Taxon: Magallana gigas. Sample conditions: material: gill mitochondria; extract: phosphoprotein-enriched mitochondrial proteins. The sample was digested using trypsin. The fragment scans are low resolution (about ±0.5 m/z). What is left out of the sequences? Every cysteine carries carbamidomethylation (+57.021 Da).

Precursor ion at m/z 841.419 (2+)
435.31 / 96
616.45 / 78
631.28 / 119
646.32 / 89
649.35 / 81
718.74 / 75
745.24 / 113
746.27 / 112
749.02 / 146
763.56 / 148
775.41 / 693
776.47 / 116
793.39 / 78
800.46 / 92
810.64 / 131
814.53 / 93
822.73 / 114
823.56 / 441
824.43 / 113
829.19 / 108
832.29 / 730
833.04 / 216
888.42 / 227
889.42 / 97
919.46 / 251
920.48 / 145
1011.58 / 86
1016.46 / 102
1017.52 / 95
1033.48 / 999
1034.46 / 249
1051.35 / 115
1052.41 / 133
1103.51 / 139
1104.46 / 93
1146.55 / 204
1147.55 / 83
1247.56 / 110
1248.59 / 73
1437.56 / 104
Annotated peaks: 616.45 [y(5)]; 631.28 [b(6)-H2O]; 649.35 [b(6)]; 745.24 [y(6) or b(7)-H2O]; 763.56 [y(13)²⁺]; 919.46 [y(8)]; 920.48 [y(8) iso1]; 1016.46 [y(9)-NH3]; 1033.48 [y(9)]; 1034.46 [y(9) iso1]; 1146.55 [y(10)]; 1147.55 [y(10) iso1]; 1247.56 [y(11)]; 1248.59 [y(11) iso1]
Peptide: VGYDTINSSEDQILK [99%]
Mods: none; Formula: C72H116N18O28; Matched intensity: 38%; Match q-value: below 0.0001; Residues whose order the peaks leave open: V1-G2, Y3-D4, S8-E10, D11-K15